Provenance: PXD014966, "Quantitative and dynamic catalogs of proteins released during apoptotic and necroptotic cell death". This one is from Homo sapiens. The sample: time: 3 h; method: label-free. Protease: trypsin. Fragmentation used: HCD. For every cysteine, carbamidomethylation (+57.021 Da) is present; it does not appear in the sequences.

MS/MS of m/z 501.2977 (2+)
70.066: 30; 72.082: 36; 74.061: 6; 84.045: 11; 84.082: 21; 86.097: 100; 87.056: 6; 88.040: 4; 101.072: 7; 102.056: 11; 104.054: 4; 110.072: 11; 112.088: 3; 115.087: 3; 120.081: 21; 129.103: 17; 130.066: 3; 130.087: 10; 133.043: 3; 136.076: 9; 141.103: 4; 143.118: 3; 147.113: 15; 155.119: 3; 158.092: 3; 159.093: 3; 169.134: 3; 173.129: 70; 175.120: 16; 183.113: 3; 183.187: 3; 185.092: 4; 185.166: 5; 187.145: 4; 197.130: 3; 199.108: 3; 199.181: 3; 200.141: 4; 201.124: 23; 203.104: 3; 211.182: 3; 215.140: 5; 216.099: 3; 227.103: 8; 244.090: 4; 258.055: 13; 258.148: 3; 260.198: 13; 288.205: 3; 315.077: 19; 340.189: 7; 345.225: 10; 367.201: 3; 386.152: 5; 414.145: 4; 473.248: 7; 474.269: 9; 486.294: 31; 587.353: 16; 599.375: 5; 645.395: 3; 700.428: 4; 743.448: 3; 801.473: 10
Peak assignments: imm. P 70.07, imm. T 74.06, imm. E-H2O 84.05, imm. K-NH3 84.08, imm. L/I 86.10, imm. E 102.06, y1-H2O 129.10, y1-NH3 130.09, y1 147.11, a2 173.13, b2-H2O 183.11, int. TT-H2O 185.09, int. LT-CO 187.15, int. LT-H2O 197.13, int. PE-CO 199.11, b2 201.12, int. TT 203.10, int. LT 215.14, int. PE 227.10, y2 260.20, int. IPE 340.19, y4 486.29, y5 599.38, y6 700.43, y7 801.47
ID: SLTTIPELK (0.99)
Theoretical neutral mass: 1000.5805 Da
Bonds covered: 6 of 8
Protein: Fermitin family homolog 3 (FERMT3, Q86UX7)
Organism: Homo sapiens
Measured neutral mass: 1000.581 Da
Cleavage: one end was not made by the enzyme
Residues whose order the peaks leave open: S1-L2, P6-E7